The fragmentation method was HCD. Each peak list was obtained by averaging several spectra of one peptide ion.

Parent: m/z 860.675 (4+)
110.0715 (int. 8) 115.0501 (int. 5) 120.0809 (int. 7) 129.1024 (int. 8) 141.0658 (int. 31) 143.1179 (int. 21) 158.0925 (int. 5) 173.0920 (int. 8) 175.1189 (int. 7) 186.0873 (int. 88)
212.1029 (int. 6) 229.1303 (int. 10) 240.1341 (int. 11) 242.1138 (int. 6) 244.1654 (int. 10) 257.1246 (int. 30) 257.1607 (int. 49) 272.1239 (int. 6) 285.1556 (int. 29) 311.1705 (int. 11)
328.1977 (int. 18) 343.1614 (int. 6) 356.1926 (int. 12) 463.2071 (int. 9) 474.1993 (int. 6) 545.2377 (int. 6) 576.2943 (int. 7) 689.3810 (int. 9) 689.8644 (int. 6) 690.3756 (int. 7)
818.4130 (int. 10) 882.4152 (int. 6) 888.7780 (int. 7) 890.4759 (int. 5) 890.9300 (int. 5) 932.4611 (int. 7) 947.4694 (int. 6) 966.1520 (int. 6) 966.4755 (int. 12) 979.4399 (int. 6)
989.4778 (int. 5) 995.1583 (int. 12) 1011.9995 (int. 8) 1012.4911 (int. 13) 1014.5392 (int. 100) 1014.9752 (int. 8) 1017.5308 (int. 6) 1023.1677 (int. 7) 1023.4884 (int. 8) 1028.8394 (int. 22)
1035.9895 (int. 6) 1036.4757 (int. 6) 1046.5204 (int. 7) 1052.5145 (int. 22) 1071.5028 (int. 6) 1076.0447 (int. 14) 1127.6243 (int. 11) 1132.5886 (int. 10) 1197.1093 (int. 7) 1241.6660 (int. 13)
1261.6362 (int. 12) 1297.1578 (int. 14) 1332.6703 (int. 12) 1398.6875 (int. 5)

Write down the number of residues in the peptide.
Residues: 31.

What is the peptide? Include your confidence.
GGAVATSTMAAEEIKELC(cam)QNHNIPVELIQC(cam)R (prob. 99%)

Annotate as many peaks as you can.
  110.0715 H immonium
  115.0501 b2
  158.0925 a3
  173.0920 int(AT)
  175.1189 y1
  186.0873 b3
  257.1607 a4
  272.1239 int(AAE)
  285.1556 b4
  328.1977 a5
  356.1926 b5
  463.2071 y3
  576.2943 y4
  689.3810 y5
  689.8644 y11^2
  690.3756 y11^2 isotope
  818.4130 y6
  882.4152 y14-NH3^2
  888.7780 y22^3
  890.9300 y14^2
  932.4611 y23^3
  947.4694 y15^2
  966.1520 y24^3
  966.4755 y24^3 isotope
  995.1583 y25^3
  1011.9995 y16^2
  1012.4911 y16^2 isotope
  1014.5392 y8
  1028.8394 y26^3
  1052.5145 y27^3
  1076.0447 y17^2
  1127.6243 y9
  1132.5886 y18^2
  1197.1093 y19^2
  1241.6660 y10
  1261.6362 y20^2
  1297.1578 y21^2
  1332.6703 y22^2

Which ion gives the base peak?
The ion at m/z 1014.5392 is y8, corresponding to the last 8 residues (PVELIQCR), charge 1+.